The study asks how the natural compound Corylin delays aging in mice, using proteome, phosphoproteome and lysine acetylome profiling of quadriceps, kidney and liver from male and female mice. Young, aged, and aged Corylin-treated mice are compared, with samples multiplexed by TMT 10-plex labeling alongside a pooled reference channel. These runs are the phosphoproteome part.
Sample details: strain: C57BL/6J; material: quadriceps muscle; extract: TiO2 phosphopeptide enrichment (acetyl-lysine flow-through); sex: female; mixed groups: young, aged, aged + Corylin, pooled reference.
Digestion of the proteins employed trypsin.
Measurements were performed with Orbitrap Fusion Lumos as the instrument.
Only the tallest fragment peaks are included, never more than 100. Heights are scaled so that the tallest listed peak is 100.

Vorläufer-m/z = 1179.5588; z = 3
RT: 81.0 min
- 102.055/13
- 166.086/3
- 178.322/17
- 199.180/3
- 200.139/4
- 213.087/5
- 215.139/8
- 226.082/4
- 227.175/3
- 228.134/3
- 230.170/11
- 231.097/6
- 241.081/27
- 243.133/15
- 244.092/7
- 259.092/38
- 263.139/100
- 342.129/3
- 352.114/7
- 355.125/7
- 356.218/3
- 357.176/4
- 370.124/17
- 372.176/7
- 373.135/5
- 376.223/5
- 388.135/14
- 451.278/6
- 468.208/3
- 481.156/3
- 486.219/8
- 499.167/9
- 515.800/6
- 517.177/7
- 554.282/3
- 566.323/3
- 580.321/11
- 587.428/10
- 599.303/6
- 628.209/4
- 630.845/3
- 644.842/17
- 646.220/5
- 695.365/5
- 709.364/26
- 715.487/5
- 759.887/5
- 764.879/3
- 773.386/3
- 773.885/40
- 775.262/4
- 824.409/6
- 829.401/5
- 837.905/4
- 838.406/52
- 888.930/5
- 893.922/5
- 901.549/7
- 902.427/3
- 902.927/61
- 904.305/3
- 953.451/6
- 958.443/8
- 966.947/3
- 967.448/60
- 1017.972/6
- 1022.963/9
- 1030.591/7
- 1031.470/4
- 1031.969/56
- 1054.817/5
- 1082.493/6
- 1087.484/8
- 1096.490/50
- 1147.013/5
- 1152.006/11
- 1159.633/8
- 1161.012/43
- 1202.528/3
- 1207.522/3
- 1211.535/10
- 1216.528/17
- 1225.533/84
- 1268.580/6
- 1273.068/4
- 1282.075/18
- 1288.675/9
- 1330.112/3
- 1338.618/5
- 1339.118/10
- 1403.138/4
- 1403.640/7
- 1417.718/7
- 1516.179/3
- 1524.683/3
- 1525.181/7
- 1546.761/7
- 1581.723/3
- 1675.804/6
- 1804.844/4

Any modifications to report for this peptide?
Yes, as follows: a TMT 6/10/11-plex tag on the N-terminus and a TMT 6/10/11-plex tag on K1.

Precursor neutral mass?
(m/z − 1.00728) × 3 = 3535.655 Da.

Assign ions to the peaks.
y1+ +F = 166.086, y2+ +P = 263.139, y3+ +L = 376.223, b1+ +(tmt)-K(tmt) = 587.428, b2+ +Q = 715.487, b4+ +GE = 901.549, b4++ = 451.278, b5+ +E = 1030.591, b5++ = 515.800, b6+ +E = 1159.633, b6++ = 580.321, b7+ +E = 1288.675, b7++ = 644.842, b8+ +E = 1417.718, b8++ = 709.364, b9+ +E = 1546.761, b9++ = 773.885, b10+ +E = 1675.804, b10++ = 838.406, b11+ +E = 1804.844, b11++ = 902.927, b12++ +E = 967.448, b13++ +E = 1031.969, b14++ +E = 1096.490, b15++ +E = 1161.012, b16++ +E = 1225.533, b17++ +I = 1282.075, b18++ +L = 1338.618, b19++ +E = 1403.138, b21++ +EN = 1524.683, b9-H2O++ = 764.879, b10-H2O++ = 829.401, b11-H2O++ = 893.922, b12-H2O++ = 958.443, b13-H2O++ = 1022.963, b14-H2O++ = 1087.484, b15-H2O++ = 1152.006, b16-H2O++ = 1216.528, b17-H2O++ = 1273.068, b18-NH3++ = 1330.112, b21-NH3++ = 1516.179, internal IL-CO = 199.180, internal NL-CO = 200.139, internal EI-CO = 215.139, internal EN-H2O = 226.082, internal IL = 227.175, internal NL = 228.134, internal EE-CO = 231.097, internal EE-H2O = 241.081, internal EI = 243.133, internal EN = 244.092, internal EE = 259.092, internal EEN-H2O = 355.125, internal EIL = 356.218, internal ENL = 357.176, internal EEE-H2O = 370.124, internal EEI = 372.176, internal EEN = 373.135, internal EEE = 388.135, internal LEEN = 486.219, internal EEEE = 517.177, E immonium = 102.055, whole tag = 230.170, b18++ iso1 = 1339.118, b19++ iso1 = 1403.640, b21++ iso1 = 1525.181

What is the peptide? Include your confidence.
#1 (tmt)-K(tmt)QGEEEEEEEEEEEEEILEENLLPF	confident, 99%

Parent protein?
Histidine-rich calcium-binding protein (Hrc, Q9WVE4), residues 599 to 623.

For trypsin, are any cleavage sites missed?
The number of missed sites is 1: after K1.

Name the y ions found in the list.
y1, y2 and y3.